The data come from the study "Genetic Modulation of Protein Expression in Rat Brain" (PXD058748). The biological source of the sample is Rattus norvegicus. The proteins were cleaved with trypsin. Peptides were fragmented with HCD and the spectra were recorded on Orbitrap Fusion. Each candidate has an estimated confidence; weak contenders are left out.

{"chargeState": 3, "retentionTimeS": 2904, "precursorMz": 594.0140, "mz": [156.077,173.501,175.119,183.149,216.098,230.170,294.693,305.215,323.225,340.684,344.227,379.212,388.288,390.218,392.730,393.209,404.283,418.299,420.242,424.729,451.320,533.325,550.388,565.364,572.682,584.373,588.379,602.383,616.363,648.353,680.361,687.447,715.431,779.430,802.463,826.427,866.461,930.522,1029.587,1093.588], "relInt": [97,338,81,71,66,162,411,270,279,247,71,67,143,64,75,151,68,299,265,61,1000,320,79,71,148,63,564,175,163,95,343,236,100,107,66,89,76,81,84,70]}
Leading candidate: [+304.2071]-DLM[+15.9949]VSQVVHK[+304.2071]
Confidence: 0.99
Elemental formula: C66[13C]14H136N16[15N]4O22S | Precursor mass error: -0.5 ppm | Backbone bonds with an ion: 8 of 9 | Neutral mass: 1779.020 Da | Residues whose order the peaks leave open: Q6-V7
Labelled peaks: int. SQ 216.098, y2²⁺ 294.693, intact tag 305.215, y3²⁺ 344.227, b1 420.242, y1 451.320, b2 533.325, prec-CH4SO³⁺ 572.682, y2 588.379, b3-CH4SO 616.363, b3 680.361, y3 687.447, b4-CH4SO 715.431, b4 779.430, b5-CH4SO 802.463, b5 866.461, b6-CH4SO 930.522, b7-CH4SO 1029.587, b7 1093.588